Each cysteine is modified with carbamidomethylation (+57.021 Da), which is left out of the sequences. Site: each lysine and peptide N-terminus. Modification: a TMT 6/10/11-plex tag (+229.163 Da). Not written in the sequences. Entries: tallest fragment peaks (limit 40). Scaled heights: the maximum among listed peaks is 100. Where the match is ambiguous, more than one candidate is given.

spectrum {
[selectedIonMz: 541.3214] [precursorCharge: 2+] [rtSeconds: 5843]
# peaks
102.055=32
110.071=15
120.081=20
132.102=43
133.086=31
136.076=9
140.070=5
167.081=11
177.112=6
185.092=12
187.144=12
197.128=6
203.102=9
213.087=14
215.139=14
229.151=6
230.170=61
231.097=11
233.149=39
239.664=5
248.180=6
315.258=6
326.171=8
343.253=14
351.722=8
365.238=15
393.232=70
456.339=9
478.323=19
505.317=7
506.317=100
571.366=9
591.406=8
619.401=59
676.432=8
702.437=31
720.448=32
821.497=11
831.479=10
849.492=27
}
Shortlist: {"YIITETL": "99%"}
PTMs: only the fixed ones; Chemical formula: C48[13C]4H85N8[15N]O15; Calculated mass: 1080.6270 Da; Backbone bonds with an ion: 6 of 6; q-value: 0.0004; Specificity: one end was not made by the enzyme; Order not fixed by the main ion series: none
Fragment assignments:
m/z 132.102: y1
m/z 233.149: y2
m/z 393.232: b1
m/z 506.317: b2
m/z 619.401: b3
m/z 720.448: b4
m/z 849.492: b5
m/z 215.139: y2-H2O
m/z 702.437: b4-H2O
m/z 831.479: b5-H2O
m/z 365.238: a1
m/z 478.323: a2
m/z 591.406: a3
m/z 821.497: a5
m/z 203.102: internal TE-CO
m/z 213.087: internal TE-H2O
m/z 231.097: internal TE
m/z 102.055: imm(E)
m/z 136.076: imm(Y)
m/z 230.170: tag ion

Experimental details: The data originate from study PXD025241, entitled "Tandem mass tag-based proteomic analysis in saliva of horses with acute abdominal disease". The biological material was derived from Equus caballus. Digestion of the proteins employed trypsin. Tandem mass spectra were obtained on Q Exactive Plus.